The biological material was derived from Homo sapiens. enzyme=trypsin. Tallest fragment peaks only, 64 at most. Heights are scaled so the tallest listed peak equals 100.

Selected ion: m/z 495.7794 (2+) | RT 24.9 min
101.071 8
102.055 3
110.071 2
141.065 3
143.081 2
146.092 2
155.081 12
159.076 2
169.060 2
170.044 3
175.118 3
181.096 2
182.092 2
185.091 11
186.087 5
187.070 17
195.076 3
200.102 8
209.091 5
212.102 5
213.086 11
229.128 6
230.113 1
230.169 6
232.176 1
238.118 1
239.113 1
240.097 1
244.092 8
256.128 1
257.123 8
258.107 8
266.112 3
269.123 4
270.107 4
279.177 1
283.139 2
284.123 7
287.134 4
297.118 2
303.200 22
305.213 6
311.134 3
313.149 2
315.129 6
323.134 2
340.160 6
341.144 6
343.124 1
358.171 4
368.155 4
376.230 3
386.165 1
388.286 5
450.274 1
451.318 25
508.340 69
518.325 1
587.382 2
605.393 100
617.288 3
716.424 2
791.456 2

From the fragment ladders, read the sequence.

From precursor m/z 495.7794 and charge 2+, the neutral mass comes to 989.544 Da.

Reading from the C-terminal end, the y series starts at water plus a proton (19.018):
y1 451.318: +432.300 = K(+304.21)
y2 508.340: +57.022 = G
y3 605.393: +97.053 = P
y? 791.456: +186.063 = possibly W, or A + D, or E + G
Beyond the last y ion, up to the whole peptide (MH+): 199.10 = possibly A + Q

b fragments, read from the N-terminus, starting with one proton (1.007):
b? 200.102: +199.095 = possibly A + Q
b? 257.123: +57.021 = G
b? 386.165: +129.042 = E
Interval from the last b ion to the full peptide (MH+ less H2O): 586.38 = unidentified residues

Together the steps give [199.095]GEPGK[TMTpro], with each open stretch written as its mass.

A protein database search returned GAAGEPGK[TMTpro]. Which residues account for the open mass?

The gap of 199.095 is GAA, calculated 199.096.
Calculated mass 989.547 Da; observed 989.544 Da.

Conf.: confident, 98%
Annotation: y1+ (451.318); y2+ (508.340); y3+ (605.393); y5+ (791.456); b3+ (200.102); b4+ (257.123); b5+ (386.165); y3-H2O+ (587.382); y4-H2O+ (716.424); b3-H2O+ (182.092); b4-H2O+ (239.113); b5-H2O+ (368.155); a2+ (101.071); a4+ (229.128); a5+ (358.171); internal-AA (143.081); internal-PG (155.081); internal-GE-CO (159.076); internal-GE-H2O (169.060); internal-GE (187.070); internal-AGE-H2O (240.097); internal-AGE (258.107); internal-GEP-H2O (266.112); internal-GEP (284.123); internal-GEPG (341.144); immonium E (102.055); whole tag (305.213)